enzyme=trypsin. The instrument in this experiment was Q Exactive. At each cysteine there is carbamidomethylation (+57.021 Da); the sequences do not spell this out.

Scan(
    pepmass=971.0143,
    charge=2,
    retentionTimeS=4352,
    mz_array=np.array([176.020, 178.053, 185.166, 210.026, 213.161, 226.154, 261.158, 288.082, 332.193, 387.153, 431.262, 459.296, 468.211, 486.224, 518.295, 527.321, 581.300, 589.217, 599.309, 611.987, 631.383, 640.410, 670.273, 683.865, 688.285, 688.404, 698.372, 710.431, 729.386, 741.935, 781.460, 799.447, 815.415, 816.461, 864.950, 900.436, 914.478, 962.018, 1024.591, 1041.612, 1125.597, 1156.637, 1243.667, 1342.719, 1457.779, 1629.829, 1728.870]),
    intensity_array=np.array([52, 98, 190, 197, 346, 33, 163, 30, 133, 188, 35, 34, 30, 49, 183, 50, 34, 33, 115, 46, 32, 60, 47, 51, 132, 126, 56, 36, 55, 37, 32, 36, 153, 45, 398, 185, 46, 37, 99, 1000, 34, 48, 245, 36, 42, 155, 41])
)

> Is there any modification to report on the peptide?
No, there is none to report.

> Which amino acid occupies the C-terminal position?
Lysine, i.e. K.

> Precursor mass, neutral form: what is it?
1940.014 Da, calculated as (m/z − 1.00728) × 2.

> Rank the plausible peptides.
LVVGDDVSDPKQGISVANK
Match confidence: 99%
Next best: none close

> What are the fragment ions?
1041.612 = y(10) | 864.950 = y(17) 2+ | 213.161 = b(2) | 1243.667 = y(12) | 185.166 = a(2) | 387.153 = internal VGDD | 900.436 = b(9) | 518.295 = y(5) | 261.158 = y(2) | 1629.829 = y(16) | 815.415 = y(16) 2+ | 332.193 = y(3) | 688.404 = y(7) | 599.309 = b(6) | 1024.591 = y(10)-NH3 | 698.372 = b(7) | 729.386 = y(14) 2+ | 1156.637 = y(11) | 914.478 = y(18) 2+ | 816.461 = y(8) | 1457.779 = y(14) | 1728.870 = y(17) | 962.018 = parent-H2O 2+ | 1342.719 = y(13) | 799.447 = y(8)-NH3 | 431.262 = y(4) | 1125.597 = b(11) | 581.300 = b(6)-H2O | 226.154 = internal PK | 631.383 = y(6) | 288.082 = internal GDD

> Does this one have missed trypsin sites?
1 (after K11).

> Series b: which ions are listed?
b2, b6, b7, b9 and b11.

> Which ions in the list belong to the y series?
y2, y3, y4, y5, y6, y7, y8, y10, y11, y12, y13, y14, y16, y17 and y18.